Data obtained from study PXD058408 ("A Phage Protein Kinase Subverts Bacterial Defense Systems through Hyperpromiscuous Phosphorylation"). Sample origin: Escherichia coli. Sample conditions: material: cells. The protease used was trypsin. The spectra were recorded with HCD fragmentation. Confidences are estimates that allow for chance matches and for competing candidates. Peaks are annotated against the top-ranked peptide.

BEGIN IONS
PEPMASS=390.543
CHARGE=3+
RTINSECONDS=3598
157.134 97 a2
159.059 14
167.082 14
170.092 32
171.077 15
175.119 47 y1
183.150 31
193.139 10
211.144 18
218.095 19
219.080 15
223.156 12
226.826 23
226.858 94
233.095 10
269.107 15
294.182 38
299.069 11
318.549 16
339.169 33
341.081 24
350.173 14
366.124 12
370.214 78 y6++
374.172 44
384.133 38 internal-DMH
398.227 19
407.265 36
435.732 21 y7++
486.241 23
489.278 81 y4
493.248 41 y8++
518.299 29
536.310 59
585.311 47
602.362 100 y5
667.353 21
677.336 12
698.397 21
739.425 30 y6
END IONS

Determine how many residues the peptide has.
10 residues long.

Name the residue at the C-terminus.
Arginine, written R.

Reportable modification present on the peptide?
Negative.

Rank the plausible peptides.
{"AIDMHISNLR": "99%"}
Likely co-fragmented peptide: EMLPLVSSHR/3 at m/z 390.21, with 374.172: b3; 486.241: y4; 585.311: y5; 698.397: y6